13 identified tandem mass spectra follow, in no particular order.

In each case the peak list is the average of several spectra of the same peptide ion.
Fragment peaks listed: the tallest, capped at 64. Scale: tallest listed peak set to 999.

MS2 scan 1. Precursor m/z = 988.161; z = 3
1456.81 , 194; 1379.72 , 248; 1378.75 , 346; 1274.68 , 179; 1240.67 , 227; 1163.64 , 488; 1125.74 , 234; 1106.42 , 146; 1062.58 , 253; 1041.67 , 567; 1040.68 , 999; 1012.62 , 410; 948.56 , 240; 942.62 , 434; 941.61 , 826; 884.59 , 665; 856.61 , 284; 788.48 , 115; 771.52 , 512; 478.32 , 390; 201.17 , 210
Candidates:
1. LREDGSLIGVLSTDQSQTDNELLEMAK, probability 0.90
Mods: none
Molecular formula: C123H208N34O48S
Theoretical neutral mass: 2961.4601 Da
Order not fixed by the main ion series: L1-L7, L11-S12, T13-D14, S16-Q17, D19-L23, E24-K27
Peaks accounted for: 478.32 -> y4 | 1062.58 -> y9 | 1163.64 -> y10 +T | 1378.75 -> y12 +SQ | 771.52 -> b7 | 884.59 -> b8 +I | 941.61 -> b9 +G | 1040.68 -> b10 +V | 1240.67 -> b12 +LS | 1456.81 -> b14 +TD | 201.17 -> y2-17 | 1274.68 -> y11-17 | 856.61 -> a8 | 1012.62 -> a10 | 1125.74 -> a11 | 942.62 -> b9+i | 1041.67 -> b10+i | 1379.72 -> y12+i

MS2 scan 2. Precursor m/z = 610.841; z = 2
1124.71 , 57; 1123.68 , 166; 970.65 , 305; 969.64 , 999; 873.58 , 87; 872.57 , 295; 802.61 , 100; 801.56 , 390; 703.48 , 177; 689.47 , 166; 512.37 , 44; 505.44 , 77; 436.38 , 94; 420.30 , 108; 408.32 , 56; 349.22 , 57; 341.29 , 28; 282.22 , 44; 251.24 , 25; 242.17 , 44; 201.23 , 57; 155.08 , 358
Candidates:
1. PGPPALGGIANTR, probability 0.90
Mods: none
Molecular formula: C53H89N17O16
Theoretical neutral mass: 1219.6673 Da
Order not fixed by the main ion series: L6-R13
Peaks accounted for: 801.56 -> y8 | 872.57 -> y9 +A | 969.64 -> y10 +P | 1123.68 -> y12 +GP | 155.08 -> b2 +PG | 349.22 -> b4 +PP | 420.30 -> b5 +A | 505.44 -> a6 | 802.61 -> y8+i | 873.58 -> y9+i | 970.65 -> y10+i | 1124.71 -> y12+i

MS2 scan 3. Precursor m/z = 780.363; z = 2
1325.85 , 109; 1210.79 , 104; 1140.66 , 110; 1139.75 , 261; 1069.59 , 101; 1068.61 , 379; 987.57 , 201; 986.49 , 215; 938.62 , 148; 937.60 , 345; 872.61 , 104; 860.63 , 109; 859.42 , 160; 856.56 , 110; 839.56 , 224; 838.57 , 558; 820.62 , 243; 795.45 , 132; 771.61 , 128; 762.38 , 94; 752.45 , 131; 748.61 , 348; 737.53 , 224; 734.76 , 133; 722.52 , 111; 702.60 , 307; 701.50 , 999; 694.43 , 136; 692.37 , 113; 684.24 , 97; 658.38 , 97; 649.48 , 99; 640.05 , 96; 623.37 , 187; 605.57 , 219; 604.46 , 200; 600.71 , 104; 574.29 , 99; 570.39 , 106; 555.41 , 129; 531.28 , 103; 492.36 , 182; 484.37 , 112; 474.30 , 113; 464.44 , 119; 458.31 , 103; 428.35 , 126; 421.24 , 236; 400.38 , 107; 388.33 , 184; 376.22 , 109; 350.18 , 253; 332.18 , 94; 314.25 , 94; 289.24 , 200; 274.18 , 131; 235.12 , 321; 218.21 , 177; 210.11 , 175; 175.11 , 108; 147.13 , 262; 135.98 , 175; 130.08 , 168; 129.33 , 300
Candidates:
1. M[Oxidation]SDAAMVHPSEVAAK, probability 0.99
Mods: oxidation on M1
Molecular formula: C64H106N18O23S2
Theoretical neutral mass: 1558.7120 Da
Order not fixed by the main ion series: M1-S2, S10-E11
Peaks accounted for: 147.13 -> y1 +K | 218.21 -> y2 +A | 289.24 -> y3 +A | 388.33 -> y4 +V | 604.46 -> y6 +SE | 701.50 -> y7 +P | 838.57 -> y8 +H | 937.60 -> y9 +V | 1068.61 -> y10 +M | 1139.75 -> y11 +A | 570.39 -> y11^2 | 1210.79 -> y12 +A | 1325.85 -> y13 +D | 235.12 -> b2 +M[Oxidation]S | 350.18 -> b3 +D | 421.24 -> b4 +A | 492.36 -> b5 +A | 623.37 -> b6 +M | 722.52 -> b7 +V | 859.42 -> b8 +H | 129.33 -> y1-18 | 332.18 -> b3-18 | 474.30 -> b5-18 | 771.61 -> p-18^2 | 702.60 -> y7+i | 839.56 -> y8+i | 938.62 -> y9+i | 1069.59 -> y10+i | 1140.66 -> y11+i

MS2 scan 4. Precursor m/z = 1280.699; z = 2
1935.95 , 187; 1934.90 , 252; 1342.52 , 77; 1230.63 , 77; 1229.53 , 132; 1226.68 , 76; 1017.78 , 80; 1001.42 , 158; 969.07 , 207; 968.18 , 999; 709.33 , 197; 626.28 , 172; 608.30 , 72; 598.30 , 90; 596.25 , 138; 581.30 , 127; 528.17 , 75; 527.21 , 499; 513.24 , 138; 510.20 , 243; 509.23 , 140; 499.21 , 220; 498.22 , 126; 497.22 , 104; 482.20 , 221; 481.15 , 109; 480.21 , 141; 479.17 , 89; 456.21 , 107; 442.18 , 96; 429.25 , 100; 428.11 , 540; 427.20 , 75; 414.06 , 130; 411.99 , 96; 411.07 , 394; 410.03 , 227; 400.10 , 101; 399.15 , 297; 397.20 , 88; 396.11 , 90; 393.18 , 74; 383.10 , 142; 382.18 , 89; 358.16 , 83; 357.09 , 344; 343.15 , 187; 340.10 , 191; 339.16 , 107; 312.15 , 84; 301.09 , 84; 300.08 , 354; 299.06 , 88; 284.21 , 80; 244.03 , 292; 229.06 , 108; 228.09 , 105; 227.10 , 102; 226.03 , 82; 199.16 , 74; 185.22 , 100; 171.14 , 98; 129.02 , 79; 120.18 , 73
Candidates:
1. QDLAVVPPNSTVIYEVELISFVK, probability 0.90
Mods: none
Molecular formula: C119H190N26O36
Theoretical neutral mass: 2559.3836 Da
Order not fixed by the main ion series: Q1-D2, P7-I13, Y14-I19, F21-K23
Peaks accounted for: 393.18 -> y3 +FVK | 480.21 -> y4 +S | 1226.68 -> y10 | 1934.90 -> y17 | 968.18 -> y17^2 | 1017.78 -> y18^2 +V | 244.03 -> b2 +QD | 357.09 -> b3 +L | 428.11 -> b4 +A | 527.21 -> b5 +V | 626.28 -> b6 +V | 129.02 -> y1-18 | 228.09 -> y2-18 | 229.06 -> y2-17 | 226.03 -> b2-18 | 227.10 -> b2-17 | 339.16 -> b3-18 | 340.10 -> b3-17 | 410.03 -> b4-18 | 411.07 -> b4-17 | 509.23 -> b5-18 | 510.20 -> b5-17 | 608.30 -> b6-18 | 499.21 -> a5 | 598.30 -> a6 | 120.18 -> F immonium | 358.16 -> b3+i | 411.99 -> b4-17+i | 429.25 -> b4+i | 528.17 -> b5+i | 1935.95 -> y17+i

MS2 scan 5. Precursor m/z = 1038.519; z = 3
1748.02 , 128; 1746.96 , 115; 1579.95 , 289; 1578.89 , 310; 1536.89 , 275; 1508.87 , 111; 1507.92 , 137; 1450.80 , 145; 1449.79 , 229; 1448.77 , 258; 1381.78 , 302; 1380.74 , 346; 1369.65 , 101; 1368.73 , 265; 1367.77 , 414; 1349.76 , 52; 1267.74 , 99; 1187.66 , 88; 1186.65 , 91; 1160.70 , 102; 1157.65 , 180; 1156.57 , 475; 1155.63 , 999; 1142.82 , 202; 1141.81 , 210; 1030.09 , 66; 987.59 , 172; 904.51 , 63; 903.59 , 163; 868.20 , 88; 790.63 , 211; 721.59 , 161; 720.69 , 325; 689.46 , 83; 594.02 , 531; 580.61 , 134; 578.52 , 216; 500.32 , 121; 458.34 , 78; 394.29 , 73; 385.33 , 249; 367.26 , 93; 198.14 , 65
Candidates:
1. LRPGGHGIDEATYPAPTPQPAWSVDDLPR, probability 0.90
Mods: none
Molecular formula: C139H209N39O43
Theoretical neutral mass: 3112.5366 Da
Order not fixed by the main ion series: L1-P3, G4-D9, E10-Y13, P14-A15, P16-T17, P18-Q19, P20-A21, W22-D25, L27-R29
Peaks accounted for: 385.33 -> y3 +LPR | 500.32 -> y4 +D | 987.59 -> y8 | 1155.63 -> y10 +PA | 578.52 -> y10^2 | 1380.74 -> y12 +PQ | 1578.89 -> y14 +PT | 1746.96 -> y16 +PA | 367.26 -> b3 +LRP | 903.59 -> b9 | 1367.77 -> b13 | 1186.65 -> b12-18 | 594.02 -> b12-18^2 | 1349.76 -> b13-18 | 904.51 -> b9+i | 1156.57 -> y10+i | 1368.73 -> b13+i | 1381.78 -> y12+i | 1579.95 -> y14+i | 1748.02 -> y16+i

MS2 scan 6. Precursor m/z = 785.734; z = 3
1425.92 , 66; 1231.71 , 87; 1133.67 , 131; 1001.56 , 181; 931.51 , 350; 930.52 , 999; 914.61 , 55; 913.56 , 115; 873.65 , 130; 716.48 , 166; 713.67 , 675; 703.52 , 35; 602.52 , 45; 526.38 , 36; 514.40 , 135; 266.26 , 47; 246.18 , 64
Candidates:
1. REDLSTLDPPVMEGVDELLAR, probability 0.90
Mods: none
Molecular formula: C100H167N27O36S
Theoretical neutral mass: 2354.1788 Da
Order not fixed by the main ion series: R1-D8, V11-M12, E13-V15, D16-L19, A20-R21
Peaks accounted for: 246.18 -> y2 +AR | 716.48 -> y6 | 1001.56 -> y9 +EGV | 1231.71 -> y11 +VM | 1425.92 -> y13 +PP | 713.67 -> y13^2 | 930.52 -> b8 | 514.40 -> b4 or b9^2 | 931.51 -> b8+i

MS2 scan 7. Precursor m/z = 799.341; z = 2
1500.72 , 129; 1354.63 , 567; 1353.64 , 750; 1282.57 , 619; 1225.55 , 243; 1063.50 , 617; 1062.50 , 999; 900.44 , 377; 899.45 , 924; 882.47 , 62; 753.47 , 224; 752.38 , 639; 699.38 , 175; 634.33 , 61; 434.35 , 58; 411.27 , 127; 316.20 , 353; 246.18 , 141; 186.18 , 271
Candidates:
1. PFAGYYFTGDGC[Carbamidomethyl]SR, probability 0.99
Mods: carbamidomethylation on C12
Molecular formula: C72H96N18O22S
Theoretical neutral mass: 1596.6667 Da
Order not fixed by the main ion series: T8-R14
Peaks accounted for: 752.38 -> y7 | 899.45 -> y8 +F | 1062.50 -> y9 +Y | 1225.55 -> y10 +Y | 1282.57 -> y11 +G | 1353.64 -> y12 +A | 1500.72 -> y13 +F | 316.20 -> b3 +PFA | 699.38 -> b6 +GYY | 634.33 -> y6-17 | 882.47 -> y8-17 | 753.47 -> y7+i | 900.44 -> y8+i | 1063.50 -> y9+i | 1354.63 -> y12+i

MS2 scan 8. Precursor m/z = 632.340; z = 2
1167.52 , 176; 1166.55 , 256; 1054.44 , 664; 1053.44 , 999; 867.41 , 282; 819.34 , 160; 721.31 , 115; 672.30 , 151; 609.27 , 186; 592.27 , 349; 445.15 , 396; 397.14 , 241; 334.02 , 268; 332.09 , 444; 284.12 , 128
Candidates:
1. PIGEFQFIQGK, probability 0.99
Mods: none
Molecular formula: C60H90N14O16
Theoretical neutral mass: 1262.6659 Da
Order not fixed by the main ion series: G3-E4, F5-Q6, Q9-K11
Peaks accounted for: 332.09 -> y3 +QGK | 445.15 -> y4 +I | 592.27 -> y5 +F | 867.41 -> y7 +FQ | 1053.44 -> y9 +GE | 1166.55 -> y10 +I | 397.14 -> b4 | 672.30 -> b6 +FQ | 819.34 -> b7 +F | 1054.44 -> y9+i | 1167.52 -> y10+i

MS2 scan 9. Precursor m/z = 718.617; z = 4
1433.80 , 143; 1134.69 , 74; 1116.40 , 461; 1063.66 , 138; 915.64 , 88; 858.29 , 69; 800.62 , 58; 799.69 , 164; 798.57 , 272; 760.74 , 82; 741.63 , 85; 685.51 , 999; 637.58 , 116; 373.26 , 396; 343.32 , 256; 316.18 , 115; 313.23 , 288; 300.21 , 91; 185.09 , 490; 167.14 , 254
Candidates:
1. PSMPDIPGIEHVIDSDAALDLPSKPEK, probability 0.90
Mods: none
Molecular formula: C126H203N31O43S
Theoretical neutral mass: 2870.4372 Da
Order not fixed by the main ion series: P1-S2, P4-I6, P7-V12, I13-D20, P22-K24, P25-K27
Peaks accounted for: 373.26 -> y3 +PEK | 685.51 -> y6 +PSK | 343.32 -> y6^2 | 798.57 -> y7 +L | 1116.40 -> y21^2 | 185.09 -> b2 +PS | 316.18 -> b3 +M | 637.58 -> b12^2 | 167.14 -> b2-18 | 799.69 -> y7+i

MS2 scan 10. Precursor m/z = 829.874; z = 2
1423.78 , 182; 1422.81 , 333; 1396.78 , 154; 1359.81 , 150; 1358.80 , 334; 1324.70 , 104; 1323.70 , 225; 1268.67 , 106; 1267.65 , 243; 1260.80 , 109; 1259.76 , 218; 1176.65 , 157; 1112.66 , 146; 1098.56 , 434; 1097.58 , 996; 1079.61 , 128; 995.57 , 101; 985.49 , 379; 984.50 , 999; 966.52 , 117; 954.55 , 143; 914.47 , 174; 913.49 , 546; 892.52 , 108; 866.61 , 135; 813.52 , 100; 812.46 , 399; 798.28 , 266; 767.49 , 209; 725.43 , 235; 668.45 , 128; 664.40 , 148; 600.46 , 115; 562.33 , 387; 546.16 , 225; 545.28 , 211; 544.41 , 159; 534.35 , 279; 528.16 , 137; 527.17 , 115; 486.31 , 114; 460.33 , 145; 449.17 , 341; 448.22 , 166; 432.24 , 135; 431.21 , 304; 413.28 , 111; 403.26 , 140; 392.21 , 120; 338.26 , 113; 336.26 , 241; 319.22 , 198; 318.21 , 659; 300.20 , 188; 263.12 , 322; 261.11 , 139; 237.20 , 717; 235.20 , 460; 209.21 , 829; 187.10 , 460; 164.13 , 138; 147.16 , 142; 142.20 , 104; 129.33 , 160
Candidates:
1. MMEGIIATSYNEGDK, probability 0.99
Mods: none
Molecular formula: C69H111N17O26S2
Theoretical neutral mass: 1657.7328 Da
Order not fixed by the main ion series: Y10-N11, G13-D14
Peaks accounted for: 147.16 -> y1 +K | 319.22 -> y3 +GD | 448.22 -> y4 +E | 725.43 -> y6 +YN | 812.46 -> y7 +S | 913.49 -> y8 +T | 984.50 -> y9 +A | 1097.58 -> y10 +I | 1267.65 -> y12 +GI | 1396.78 -> y13 +E | 263.12 -> b2 +MM | 392.21 -> b3 +E | 449.17 -> b4 +G | 966.52 -> y9-18 | 431.21 -> b4-18 | 1323.70 -> b12-17 | 235.20 -> a2 | 534.35 -> a5 | 544.41 -> y5-18 or b5-18 | 545.28 -> y5-17 or b5-17 | 562.33 -> y5 or b5 | 1079.61 -> b10-18 or y10-18 | 813.52 -> y7+i | 914.47 -> y8+i | 985.49 -> y9+i | 1098.56 -> y10+i | 1268.67 -> y12+i | 1324.70 -> b12-17+i

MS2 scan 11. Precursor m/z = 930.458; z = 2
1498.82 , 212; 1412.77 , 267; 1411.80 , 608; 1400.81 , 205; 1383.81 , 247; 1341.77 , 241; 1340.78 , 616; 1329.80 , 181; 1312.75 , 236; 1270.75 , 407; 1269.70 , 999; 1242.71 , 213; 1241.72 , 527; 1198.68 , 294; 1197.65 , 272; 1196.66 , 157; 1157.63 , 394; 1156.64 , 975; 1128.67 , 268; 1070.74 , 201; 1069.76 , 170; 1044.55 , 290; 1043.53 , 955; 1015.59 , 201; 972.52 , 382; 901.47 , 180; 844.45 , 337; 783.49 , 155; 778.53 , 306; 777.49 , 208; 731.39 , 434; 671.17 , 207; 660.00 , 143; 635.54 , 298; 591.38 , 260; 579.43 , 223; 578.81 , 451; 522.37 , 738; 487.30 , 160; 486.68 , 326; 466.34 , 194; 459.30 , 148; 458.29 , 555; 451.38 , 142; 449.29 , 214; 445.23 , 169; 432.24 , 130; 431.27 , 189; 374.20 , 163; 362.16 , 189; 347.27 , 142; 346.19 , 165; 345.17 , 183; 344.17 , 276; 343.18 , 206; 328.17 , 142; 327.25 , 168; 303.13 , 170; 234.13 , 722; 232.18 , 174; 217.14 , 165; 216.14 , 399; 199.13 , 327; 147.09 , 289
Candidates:
1. RADDGSEIGAALIAASQSQ, probability 0.99
Mods: none
Molecular formula: C75H126N24O31
Theoretical neutral mass: 1858.9021 Da
Order not fixed by the main ion series: R1-D3, G5-E7
Peaks accounted for: 147.09 -> y1 +Q | 234.13 -> y2 +S | 362.16 -> y3 +Q | 449.29 -> y4 +S | 591.38 -> y6 +AA | 343.18 -> b3 +RAD | 458.29 -> b4 +D | 731.39 -> b7 +GSE | 844.45 -> b8 +I | 901.47 -> b9 +G | 451.38 -> b9^2 | 972.52 -> b10 +A | 1043.53 -> b11 +A | 522.37 -> b11^2 | 1156.64 -> b12 +L | 578.81 -> b12^2 | 1269.70 -> b13 +I | 635.54 -> b13^2 | 1340.78 -> b14 +A | 1411.80 -> b15 +A | 1498.82 -> b16 +S | 431.27 -> y4-18 | 487.30 -> a5 | 1015.59 -> a11 | 1128.67 -> a12 | 1312.75 -> a14 | 1383.81 -> a15 | 1241.72 -> y13-17 or a13 | 459.30 -> b4+i | 1044.55 -> b11+i | 1157.63 -> b12+i | 1270.75 -> b13+i | 1341.77 -> b14+i | 1412.77 -> b15+i

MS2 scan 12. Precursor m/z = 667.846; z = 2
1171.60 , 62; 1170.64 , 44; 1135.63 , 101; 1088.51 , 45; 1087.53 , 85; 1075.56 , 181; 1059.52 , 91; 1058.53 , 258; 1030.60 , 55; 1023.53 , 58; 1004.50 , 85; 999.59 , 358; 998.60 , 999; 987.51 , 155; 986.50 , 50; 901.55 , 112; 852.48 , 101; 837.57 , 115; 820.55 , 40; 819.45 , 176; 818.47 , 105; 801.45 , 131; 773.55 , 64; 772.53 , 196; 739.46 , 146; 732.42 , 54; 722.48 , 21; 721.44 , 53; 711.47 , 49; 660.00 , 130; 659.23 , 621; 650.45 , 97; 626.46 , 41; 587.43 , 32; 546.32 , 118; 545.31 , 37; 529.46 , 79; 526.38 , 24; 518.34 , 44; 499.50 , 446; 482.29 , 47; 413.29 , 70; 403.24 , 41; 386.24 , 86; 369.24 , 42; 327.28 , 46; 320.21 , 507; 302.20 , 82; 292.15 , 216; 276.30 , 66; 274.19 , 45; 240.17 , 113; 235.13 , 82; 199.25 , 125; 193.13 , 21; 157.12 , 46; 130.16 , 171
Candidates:
1. QAHPEWSPAAIK, probability 0.99
Mods: none
Molecular formula: C61H91N17O17
Theoretical neutral mass: 1333.6779 Da
Order not fixed by the main ion series: Q1-A2, W6-S7, P8-A9, I11-K12
Peaks accounted for: 499.50 -> y5 | 772.53 -> y7 +WS | 901.55 -> y8 +E | 998.60 -> y9 +P | 1135.63 -> y10 +H | 1004.50 -> b9 | 1075.56 -> b10 +A | 130.16 -> y1-17 | 482.29 -> y5-17 | 320.21 -> b3-17 | 545.31 -> b5-18 | 546.32 -> b5-17 | 732.42 -> b6-17 | 818.47 -> b7-18 | 819.45 -> b7-17 | 986.50 -> b9-18 | 987.51 -> b9-17 | 1058.53 -> b10-17 | 1170.64 -> b11-18 | 1171.60 -> b11-17 | 721.44 -> a6 | 659.23 -> p-18^2 | 773.55 -> y7+i | 820.55 -> b7-17+i | 999.59 -> y9+i | 1059.52 -> b10-17+i

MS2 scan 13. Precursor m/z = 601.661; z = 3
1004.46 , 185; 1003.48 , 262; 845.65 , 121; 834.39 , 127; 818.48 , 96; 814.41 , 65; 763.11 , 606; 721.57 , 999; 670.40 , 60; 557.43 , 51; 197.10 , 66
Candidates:
1. LTM[Oxidation]VSTEEILLERPR, probability 0.90
Mods: oxidation on M3
Molecular formula: C77H135N21O26S
Theoretical neutral mass: 1801.9608 Da
Order not fixed by the main ion series: T2-M3, V4-L10, E12-R15
Peaks accounted for: 557.43 -> y4 | 670.40 -> y5 +L | 721.57 -> y12^2 | 845.65 -> y14^2 +TM[Oxidation] | 197.10 -> b2-18

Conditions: The specimen is from Zea mays. The method of fragmentation was HCD. The fragment scans are low resolution (about ±0.5 m/z).